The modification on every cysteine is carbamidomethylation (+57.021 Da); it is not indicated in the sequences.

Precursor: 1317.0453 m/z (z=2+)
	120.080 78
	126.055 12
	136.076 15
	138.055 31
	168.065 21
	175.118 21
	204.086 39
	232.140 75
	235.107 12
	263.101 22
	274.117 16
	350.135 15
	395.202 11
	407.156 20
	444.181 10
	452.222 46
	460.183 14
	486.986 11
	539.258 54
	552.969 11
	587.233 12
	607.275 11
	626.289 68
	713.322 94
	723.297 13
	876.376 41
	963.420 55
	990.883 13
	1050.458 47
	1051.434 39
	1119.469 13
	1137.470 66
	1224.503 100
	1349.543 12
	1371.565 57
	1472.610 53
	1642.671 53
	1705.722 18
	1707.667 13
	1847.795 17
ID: GSFDATGSGFSM(+15.99)TFSSSSYSSSGYGR [firm, 99%]
Molecular formula: C111H157N29O44S
Precursor error: +3.8 ppm
Share of listed intensity explained: 77%
Protein match: Plectin (PLEC, Q15149)
Protein positions: 4641-4666
Species: Homo sapiens
Precursor neutral mass: 2632.076 Da
Residues the ladder does not order: G1-D4, A5-S8, G9-M12
Marked peaks:
y(12) 1224.503
y(7) 713.322
immonium F 120.080
y(2) 232.140
y(6) 626.289
y(11) 1137.470
y(13) 1371.565
y(9) 963.420
y(5) 539.258
y(14) 1472.610
y(10) 1050.458
y(4) 452.222
y(8) 876.376
int(FD) 263.101
y(1) 175.118
b(4) 407.156
b(3)-H2O 274.117
immonium Y 136.076
int(SFD) 350.135
b(5)-H2O 460.183
y(11)-H2O 1119.469
y(19)-NH3^2 990.883
b(8) 723.297
int(SF) 235.107
y(3) 395.202

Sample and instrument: Derived from Homo sapiens. Sample conditions: material: breast tumour tissue (FFPE) spiked with super-SILAC mix. The proteins were cleaved with trypsin. How were the ions fragmented? By HCD.